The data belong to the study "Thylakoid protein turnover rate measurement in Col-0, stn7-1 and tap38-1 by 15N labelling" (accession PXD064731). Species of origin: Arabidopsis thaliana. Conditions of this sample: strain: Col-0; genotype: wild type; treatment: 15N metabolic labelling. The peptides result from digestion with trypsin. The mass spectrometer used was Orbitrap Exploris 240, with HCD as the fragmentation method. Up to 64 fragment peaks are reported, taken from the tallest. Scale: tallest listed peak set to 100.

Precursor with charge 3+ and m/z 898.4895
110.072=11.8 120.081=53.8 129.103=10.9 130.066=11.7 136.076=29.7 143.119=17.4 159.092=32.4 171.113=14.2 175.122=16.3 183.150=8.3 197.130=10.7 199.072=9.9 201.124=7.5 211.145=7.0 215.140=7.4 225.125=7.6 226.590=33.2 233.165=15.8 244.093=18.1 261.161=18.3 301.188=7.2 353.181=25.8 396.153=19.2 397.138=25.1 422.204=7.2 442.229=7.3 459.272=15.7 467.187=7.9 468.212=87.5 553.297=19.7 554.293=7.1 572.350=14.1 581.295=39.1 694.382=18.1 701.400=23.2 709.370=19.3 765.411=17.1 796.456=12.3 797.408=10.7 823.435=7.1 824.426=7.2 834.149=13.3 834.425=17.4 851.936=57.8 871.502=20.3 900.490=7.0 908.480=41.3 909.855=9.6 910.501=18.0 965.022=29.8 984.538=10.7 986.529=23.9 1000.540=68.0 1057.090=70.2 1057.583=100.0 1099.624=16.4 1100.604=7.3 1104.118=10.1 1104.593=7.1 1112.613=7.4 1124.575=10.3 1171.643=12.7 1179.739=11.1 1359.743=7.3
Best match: ELQD(-18.01)IIAILGLDELSEEDRLTVAR
P(correct): 0.35
Could also be: E(-18.01)LQDIIAILGLDELSEEDRLTVAR, probability 0.05
Localization is not certain.
Interpreted peaks for the first candidate: 215.140 -> a2 | 225.125 -> b2-H2O | 353.181 -> b3-H2O | 468.212 -> b4 | 553.297 -> a5 | 581.295 -> b5 | 694.382 -> b6 | 709.370 -> y12^2+ | 765.411 -> b7 | 823.435 -> y14^2+ | 851.936 -> y15^2+ | 908.480 -> y16^2+ | 965.022 -> y17^2+ | 1000.540 -> y18^2+ | 1057.090 -> y19^2+ | 1057.583 -> y19^2+ isotope